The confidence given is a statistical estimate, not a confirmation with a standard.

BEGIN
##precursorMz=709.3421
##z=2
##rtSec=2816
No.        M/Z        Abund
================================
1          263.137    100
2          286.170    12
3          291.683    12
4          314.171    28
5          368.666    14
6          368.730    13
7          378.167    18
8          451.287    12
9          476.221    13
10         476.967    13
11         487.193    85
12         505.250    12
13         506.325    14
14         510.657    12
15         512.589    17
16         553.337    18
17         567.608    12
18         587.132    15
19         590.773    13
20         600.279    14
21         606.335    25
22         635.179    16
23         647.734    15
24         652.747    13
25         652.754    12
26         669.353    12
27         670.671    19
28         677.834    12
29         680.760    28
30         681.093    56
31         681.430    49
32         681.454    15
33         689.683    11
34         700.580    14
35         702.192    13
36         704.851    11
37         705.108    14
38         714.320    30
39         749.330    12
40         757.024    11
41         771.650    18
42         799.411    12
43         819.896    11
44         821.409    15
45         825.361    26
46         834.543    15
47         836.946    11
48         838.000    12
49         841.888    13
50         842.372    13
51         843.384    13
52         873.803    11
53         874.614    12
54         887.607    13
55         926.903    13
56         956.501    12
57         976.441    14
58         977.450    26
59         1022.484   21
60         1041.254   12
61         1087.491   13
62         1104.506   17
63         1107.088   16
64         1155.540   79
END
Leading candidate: (+42.01)-SAIQNLHSFDPF, 0.90
Modified residues: acetylation on the N-terminus; Chemical formula: C65H92N16O20; Theoretical neutral mass: 1416.6674 Da; Mass error: +1.6 ppm; Bond coverage: 5 of 11; Protein's organism: Mus musculus; Order not fixed by the main ion series: S1-I3, N5-L6, H7-F9, P11-F12
Peak labels: {"y2": 263.137, "y3": 378.167, "y6": 749.330, "y8": 976.441, "y9": 1104.506, "b3": 314.171, "b6": 669.353, "b10": 1155.540, "y9-17": 1087.491, "internal-HSFD": 487.193}

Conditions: Taxonomy: Mus musculus. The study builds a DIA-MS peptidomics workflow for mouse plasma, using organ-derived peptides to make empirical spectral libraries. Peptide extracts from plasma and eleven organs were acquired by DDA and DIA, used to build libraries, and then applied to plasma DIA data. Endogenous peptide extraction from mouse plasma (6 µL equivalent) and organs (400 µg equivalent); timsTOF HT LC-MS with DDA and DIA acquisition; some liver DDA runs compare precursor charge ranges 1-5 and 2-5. Sample conditions: material: muscle; extract: endogenous peptide extract. The peptides were not produced by a protease digestion step. Instrument | timsTOF HT.